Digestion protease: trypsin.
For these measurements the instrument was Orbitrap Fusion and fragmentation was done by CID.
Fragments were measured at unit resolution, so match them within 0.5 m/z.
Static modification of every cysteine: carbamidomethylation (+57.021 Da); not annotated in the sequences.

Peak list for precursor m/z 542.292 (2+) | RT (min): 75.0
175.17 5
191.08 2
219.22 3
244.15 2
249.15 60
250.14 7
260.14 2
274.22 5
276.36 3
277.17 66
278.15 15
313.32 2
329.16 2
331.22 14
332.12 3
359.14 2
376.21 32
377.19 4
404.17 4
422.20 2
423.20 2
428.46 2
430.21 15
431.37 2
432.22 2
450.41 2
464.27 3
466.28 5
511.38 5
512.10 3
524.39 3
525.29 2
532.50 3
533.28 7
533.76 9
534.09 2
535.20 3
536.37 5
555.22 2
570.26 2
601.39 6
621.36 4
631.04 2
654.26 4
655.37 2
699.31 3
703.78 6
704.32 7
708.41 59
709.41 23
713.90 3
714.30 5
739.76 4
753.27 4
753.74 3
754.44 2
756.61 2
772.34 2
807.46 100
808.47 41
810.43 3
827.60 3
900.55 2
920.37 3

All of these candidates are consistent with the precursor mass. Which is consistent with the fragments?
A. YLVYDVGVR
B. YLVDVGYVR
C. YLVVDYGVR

Best fit: A
Counting the matched b and y ions gives 13 for A, 9 for B and 11 for C.

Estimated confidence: 0.99
Peaks accounted for:
mz,ion
807.46,y7
277.17,b2
249.15,a2
708.41,y6
808.47,y7 isotope
376.21,b3
709.41,y6 isotope
430.21,y4
331.22,y3
175.17,y1
274.22,y2
377.19,b3 isotope
654.26,b5
810.43,b7
431.37,y4 isotope